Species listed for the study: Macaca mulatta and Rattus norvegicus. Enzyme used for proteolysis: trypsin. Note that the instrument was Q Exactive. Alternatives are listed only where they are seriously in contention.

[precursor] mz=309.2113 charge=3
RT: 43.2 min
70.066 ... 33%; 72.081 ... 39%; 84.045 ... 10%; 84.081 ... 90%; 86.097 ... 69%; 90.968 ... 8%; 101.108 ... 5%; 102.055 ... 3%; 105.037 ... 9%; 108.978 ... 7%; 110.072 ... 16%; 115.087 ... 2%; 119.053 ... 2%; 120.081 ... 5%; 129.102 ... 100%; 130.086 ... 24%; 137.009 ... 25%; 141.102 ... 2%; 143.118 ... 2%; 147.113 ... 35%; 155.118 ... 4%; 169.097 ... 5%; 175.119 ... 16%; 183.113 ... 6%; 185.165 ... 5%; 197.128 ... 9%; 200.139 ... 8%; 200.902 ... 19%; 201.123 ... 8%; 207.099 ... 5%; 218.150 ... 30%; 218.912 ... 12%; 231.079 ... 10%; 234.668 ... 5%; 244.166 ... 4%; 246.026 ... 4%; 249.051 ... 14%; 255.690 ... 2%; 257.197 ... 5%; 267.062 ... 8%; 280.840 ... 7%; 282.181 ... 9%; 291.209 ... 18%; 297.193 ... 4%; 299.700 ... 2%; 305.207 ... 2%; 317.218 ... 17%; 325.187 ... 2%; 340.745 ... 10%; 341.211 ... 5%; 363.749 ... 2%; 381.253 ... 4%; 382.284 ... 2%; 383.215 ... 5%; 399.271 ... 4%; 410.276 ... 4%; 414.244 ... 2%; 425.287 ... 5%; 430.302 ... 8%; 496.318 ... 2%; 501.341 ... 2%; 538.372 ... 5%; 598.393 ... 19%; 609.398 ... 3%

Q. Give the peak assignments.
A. 70.066 -> Imm-P; 72.081 -> Imm-V; 84.081 -> Imm-K-17; 86.097 -> Imm-L/I; 101.108 -> Imm-K; 129.102 -> y(1)-18; 130.086 -> y(1)-17; 147.113 -> y(1); 183.113 -> b(2)-17; 200.139 -> b(2); 201.123 -> y(2)-17; 218.150 -> y(2); 282.181 -> internal PAL; 297.193 -> internal KPA; 299.700 -> y(6)^2; 305.207 -> b(6)^2; 317.218 -> y(3); 363.749 -> y(7)^2; 381.253 -> b(8)-18^2; 410.276 -> internal KPAL; 425.287 -> b(4); 430.302 -> y(4); 501.341 -> y(5); 598.393 -> y(6)

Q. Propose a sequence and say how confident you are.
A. AKKPALVAK
Assignment confidence: firm

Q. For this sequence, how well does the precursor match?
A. The m/z calculates to 309.2113, so the error is 0.0 ppm.

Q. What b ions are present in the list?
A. b2, b4 and b6.

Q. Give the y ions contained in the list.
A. y1, y2, y3, y4, y5, y6 and y7.

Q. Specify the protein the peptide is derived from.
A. mitogen-activated protein kinase kinase kinase (EGK_08862, G7NJ78, Macaca mulatta), residues 74 to 82; it is shared, with other genes numbering 7.